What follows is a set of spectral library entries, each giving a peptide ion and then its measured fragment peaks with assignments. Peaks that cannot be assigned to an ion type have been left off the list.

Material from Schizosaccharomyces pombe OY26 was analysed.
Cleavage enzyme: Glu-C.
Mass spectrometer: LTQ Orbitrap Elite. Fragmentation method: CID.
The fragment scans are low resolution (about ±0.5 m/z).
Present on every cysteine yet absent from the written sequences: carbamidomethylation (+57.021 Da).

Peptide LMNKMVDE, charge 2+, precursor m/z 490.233
217.1 ; intensité 35 = a(2)
245.0 ; intensité 23 = b(2)
263.0 ; intensité 28 = y(2)
362.2 ; intensité 3 = y(3)
618.2 ; intensité 11 = b(5)
621.2 ; intensité 9 = y(5)
622.2 ; intensité 3 = y(5) iso1
717.3 ; intensité 51 = b(6)
718.3 ; intensité 15 = b(6) iso1
735.3 ; intensité 100 = y(6)
736.3 ; intensité 25 = y(6) iso1
832.3 ; intensité 24 = b(7)
833.5 ; intensité 5 = b(7) iso1
866.4 ; intensité 15 = y(7)
867.3 ; intensité 3 = y(7) iso1
ID confidence: 0.99